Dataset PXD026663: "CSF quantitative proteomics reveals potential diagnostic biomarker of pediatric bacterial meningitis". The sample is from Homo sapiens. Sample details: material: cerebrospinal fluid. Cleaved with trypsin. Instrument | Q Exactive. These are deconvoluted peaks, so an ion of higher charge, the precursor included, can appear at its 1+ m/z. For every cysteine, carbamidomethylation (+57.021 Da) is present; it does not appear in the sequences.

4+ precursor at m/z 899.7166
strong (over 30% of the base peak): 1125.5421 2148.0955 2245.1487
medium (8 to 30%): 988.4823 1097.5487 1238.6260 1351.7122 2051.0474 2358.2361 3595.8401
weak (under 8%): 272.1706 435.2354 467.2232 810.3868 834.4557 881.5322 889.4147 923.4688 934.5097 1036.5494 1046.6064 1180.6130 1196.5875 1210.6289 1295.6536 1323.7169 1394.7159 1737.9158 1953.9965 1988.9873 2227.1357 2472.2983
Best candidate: SGNTFRPEVHLLPPPSEELALNELVTLTCLAR, carrying a sodium ion in place of a proton (+21.982 Da) at an undetermined site [uncertain]
Precursor neutral mass: 3594.837 Da
Peaks accounted for:
2245.15 y20
2148.10 y19
1125.54 b10
1238.63 b11
1351.71 b12
2051.05 y18
1097.55 a10
2358.24 y21
3595.84 parent
988.48 b9
1323.72 a12
1210.63 a11
834.46 y7
889.41 b8
2227.14 y20-H2O
1954.00 y17
1046.61 y9
1737.92 y15